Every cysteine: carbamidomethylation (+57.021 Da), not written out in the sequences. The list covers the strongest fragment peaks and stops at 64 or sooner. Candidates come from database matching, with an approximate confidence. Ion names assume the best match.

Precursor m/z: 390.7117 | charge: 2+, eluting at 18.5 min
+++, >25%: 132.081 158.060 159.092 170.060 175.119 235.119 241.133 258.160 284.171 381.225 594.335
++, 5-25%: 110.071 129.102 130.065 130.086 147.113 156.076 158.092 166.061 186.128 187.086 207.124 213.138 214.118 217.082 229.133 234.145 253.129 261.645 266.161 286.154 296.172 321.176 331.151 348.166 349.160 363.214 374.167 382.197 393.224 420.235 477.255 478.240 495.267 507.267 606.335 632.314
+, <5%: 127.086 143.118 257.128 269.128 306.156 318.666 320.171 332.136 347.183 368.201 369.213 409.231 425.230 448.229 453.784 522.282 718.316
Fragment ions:
m/z 147.113: y1 +K
m/z 284.171: y2 +H
m/z 381.225: y3 +P
m/z 495.267: y4 +N
m/z 594.335: y5 +V
m/z 286.154: b2 +WV
m/z 129.102: y1-H2O
m/z 130.086: y1-NH3
m/z 266.161: y2-H2O
m/z 363.214: y3-H2O
m/z 477.255: y4-H2O
m/z 478.240: y4-NH3
m/z 258.160: a2
m/z 382.197: p-NH3^2
m/z 349.160: internal NPH
m/z 448.229: internal VNPH
m/z 110.071: H immonium
m/z 159.092: W immonium
Call: WVNPHK
Certainty: 0.99
Other possibilities: -
Calculated mass: 779.4079 Da; Precursor mass error: +1.3 ppm; Bond coverage: 5 of 5; From protein: Glucose-6-phosphate 1-dehydrogenase (G6PD, P11413); Protein positions: 509-514; Measured neutral mass: 779.409 Da

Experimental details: The sample originates from Homo sapiens. Experimental condition: clinical group: histologically normal; time: adult; material: CD8+ T cells; extract: basic reversed-phase peptide fractionation; method: basic reversed-phase fractionation, LTQ Orbitrap Elite; fraction: 08. Protease: trypsin. Peptides were fragmented with HCD.